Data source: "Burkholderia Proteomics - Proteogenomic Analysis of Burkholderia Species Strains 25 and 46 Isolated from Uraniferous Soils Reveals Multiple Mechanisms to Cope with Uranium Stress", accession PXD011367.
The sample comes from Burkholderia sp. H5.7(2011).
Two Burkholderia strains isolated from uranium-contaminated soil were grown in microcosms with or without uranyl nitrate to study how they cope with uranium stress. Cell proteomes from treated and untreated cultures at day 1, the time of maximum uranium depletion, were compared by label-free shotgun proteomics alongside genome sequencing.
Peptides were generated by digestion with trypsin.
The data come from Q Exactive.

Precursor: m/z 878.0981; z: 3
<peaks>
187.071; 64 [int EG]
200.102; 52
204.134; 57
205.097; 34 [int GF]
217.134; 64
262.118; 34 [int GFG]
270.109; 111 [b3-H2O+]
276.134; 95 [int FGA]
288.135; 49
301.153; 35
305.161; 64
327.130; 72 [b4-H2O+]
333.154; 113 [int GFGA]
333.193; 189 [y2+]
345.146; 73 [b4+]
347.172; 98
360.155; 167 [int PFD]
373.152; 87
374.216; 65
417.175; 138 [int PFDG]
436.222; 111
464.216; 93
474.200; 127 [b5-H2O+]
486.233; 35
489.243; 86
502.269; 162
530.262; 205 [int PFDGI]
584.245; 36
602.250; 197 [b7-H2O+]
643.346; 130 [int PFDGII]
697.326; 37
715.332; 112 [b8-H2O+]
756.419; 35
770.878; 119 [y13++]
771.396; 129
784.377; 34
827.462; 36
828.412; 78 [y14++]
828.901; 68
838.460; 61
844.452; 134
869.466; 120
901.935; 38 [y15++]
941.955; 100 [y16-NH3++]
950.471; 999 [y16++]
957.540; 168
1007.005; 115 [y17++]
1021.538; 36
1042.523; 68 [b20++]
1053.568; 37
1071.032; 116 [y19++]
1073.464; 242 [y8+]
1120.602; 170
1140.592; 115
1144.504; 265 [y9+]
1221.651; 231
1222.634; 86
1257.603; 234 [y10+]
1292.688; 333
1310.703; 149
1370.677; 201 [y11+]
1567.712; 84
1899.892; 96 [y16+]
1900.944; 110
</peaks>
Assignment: GTEGFGAIPFDGIILAH[Carbamidomethyl]SNESEWK (prob. 0.35); else GTEGFGAIPFDGIILAHSNE[Carbamidomethyl]SEWK (prob. 0.20); else GTEGFGAIPFDGIILAHSNESE[Carbamidomethyl]WK (prob. 0.20)
Positional isomers that this scan does not fully resolve.
Measured neutral mass: 2631.272 Da